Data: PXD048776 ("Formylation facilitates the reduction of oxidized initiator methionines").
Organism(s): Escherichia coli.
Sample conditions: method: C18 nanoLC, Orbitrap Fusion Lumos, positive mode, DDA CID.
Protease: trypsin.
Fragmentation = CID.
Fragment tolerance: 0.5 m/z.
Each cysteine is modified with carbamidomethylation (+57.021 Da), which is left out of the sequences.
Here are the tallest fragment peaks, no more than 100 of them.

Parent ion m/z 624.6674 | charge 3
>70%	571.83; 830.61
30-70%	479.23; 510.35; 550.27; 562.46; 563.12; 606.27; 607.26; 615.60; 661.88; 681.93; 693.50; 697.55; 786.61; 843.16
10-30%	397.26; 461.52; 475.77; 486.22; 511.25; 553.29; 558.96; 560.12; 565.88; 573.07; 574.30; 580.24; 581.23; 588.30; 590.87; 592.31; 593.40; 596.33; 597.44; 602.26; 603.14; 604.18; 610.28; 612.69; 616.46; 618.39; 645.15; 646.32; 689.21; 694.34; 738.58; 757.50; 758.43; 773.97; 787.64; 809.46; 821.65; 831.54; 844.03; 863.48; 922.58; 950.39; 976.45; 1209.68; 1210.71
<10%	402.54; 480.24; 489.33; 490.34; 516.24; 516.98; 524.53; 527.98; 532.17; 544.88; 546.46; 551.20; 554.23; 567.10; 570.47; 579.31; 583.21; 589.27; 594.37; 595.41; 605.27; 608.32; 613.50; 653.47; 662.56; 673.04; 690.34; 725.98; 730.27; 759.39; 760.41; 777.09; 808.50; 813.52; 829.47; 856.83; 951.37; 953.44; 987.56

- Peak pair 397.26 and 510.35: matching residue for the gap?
  The gap comes to 113.09. The residue that fits is leucine or isoleucine (L/I), residue mass 113.08.

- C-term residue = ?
  The residue is lysine (K).

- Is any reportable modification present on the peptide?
  Yes, oxidation on M18.

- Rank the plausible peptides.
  {"IVLALGGNALGDDLAGQM[+15.9949]K": "firm"}

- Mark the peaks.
  830.61 (y17++) | 697.55 (b15++) | 681.93 (y14++) | 479.23 (y4) | 550.27 (y5) | 510.35 (b5) | 661.88 (b14++) | 738.58 (y15++ or b8) | 1209.68 (b13) | 773.97 (y16++) | 809.46 (b9) | 511.25 (b5 M+1) | 950.39 (y9) | 863.48 (b18++) | 475.77 (y9++) | 397.26 (b4) | 922.58 (b10) | 1210.71 (b13 M+1) | 490.34 (b11++) | 725.98 (b16++) | 653.47 (y13++) | 532.17 (y10++ or y5-H2O) | 480.24 (y4 M+1) | 551.20 (y5 M+1) | 951.37 (y9 M+1) | 673.04 (y14-H2O++)